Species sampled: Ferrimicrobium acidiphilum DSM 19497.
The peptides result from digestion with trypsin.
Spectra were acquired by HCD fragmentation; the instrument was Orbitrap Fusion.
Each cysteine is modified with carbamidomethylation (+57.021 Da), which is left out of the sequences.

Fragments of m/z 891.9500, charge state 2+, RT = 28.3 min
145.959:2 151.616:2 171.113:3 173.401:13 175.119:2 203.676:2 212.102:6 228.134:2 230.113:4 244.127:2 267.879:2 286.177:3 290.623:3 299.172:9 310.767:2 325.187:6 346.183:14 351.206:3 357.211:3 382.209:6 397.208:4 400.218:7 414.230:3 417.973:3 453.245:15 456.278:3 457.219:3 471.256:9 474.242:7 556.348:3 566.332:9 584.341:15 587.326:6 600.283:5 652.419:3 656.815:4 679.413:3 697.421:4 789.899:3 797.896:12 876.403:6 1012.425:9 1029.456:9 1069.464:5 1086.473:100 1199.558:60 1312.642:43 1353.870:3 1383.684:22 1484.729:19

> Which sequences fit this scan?
AVQTALIGH[+15.9949]CELQGNR
Confidence: 90%
Runners-up: n/a

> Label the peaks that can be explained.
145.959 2 unknown
151.616 2 unknown
171.113 3 b2
173.401 13 unknown
175.119 2 y1
203.676 2 unknown
212.102 6 int. QT-H2O
228.134 2 int. VQ
230.113 4 int. QT
244.127 2 unknown
267.879 2 unknown
286.177 3 int. TAL
290.623 3 unknown
299.172 9 b3
310.767 2 unknown
325.187 6 unknown
346.183 14 y3
351.206 3 unknown
357.211 3 unknown
382.209 6 b4-H2O
397.208 4 unknown
400.218 7 b4
414.230 3 unknown
417.973 3 unknown
453.245 15 b5-H2O
456.278 3 unknown
457.219 3 y4-NH3
471.256 9 b5
474.242 7 y4
556.348 3 a6
566.332 9 b6-H2O
584.341 15 b6
587.326 6 y5
600.283 5 y10^2
652.419 3 unknown
656.815 4 unknown
679.413 3 b7-H2O
697.421 4 b7
789.899 3 unknown
797.896 12 y14-H2O^2
876.403 6 y7
1012.425 9 y8-NH3
1029.456 9 y8
1069.464 5 unknown
1086.473 100 y9
1199.558 60 y10
1312.642 43 y11
1353.870 3 unknown
1383.684 22 y12
1484.729 19 y13